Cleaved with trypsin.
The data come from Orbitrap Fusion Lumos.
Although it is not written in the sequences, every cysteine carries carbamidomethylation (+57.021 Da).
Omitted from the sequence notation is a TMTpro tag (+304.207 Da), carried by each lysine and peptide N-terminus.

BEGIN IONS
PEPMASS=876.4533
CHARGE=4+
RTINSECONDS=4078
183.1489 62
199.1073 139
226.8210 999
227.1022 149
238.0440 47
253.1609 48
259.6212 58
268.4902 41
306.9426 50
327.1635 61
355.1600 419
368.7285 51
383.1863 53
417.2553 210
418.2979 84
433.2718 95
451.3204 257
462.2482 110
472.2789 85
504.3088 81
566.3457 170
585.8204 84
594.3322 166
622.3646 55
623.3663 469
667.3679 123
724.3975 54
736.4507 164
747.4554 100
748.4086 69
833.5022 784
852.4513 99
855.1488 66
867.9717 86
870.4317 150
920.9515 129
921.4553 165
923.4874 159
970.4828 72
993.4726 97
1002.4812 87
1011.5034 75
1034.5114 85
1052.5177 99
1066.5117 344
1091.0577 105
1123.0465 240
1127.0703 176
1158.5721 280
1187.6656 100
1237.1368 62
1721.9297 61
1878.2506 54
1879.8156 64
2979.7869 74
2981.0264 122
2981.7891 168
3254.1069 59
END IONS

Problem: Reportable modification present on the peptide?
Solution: Yes. Modification list: oxidation on M9.

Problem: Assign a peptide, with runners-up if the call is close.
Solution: QAYGQALAM[Oxidation]YHGQTYQIAPEQPLGDK - 99%

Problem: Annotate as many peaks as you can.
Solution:
  833.50 y5
  623.37 y3
  355.16 internal-PEQ
  1066.51 b16++
  1158.57 b18++
  451.32 y1
  1123.05 b17++
  417.26 y5++
  566.35 y2
  594.33 y8++
  921.46 b14++ iso1
  736.45 y4
  923.49 b6
  870.43 b13++
  227.10 internal-PE
  199.11 internal-PE-CO
  920.95 b14++
  667.37 b3
  1187.67 y8
  852.45 b5
  993.47 b15-H2O++
  433.27 b1
  1002.48 b15++
  472.28 y6-H2O++
  585.82 y8-NH3++
  504.31 b2
  724.40 b4
  368.73 y4++

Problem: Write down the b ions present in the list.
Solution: b1, b2, b3, b4, b5, b6, b13, b14, b15, b16, b17 and b18.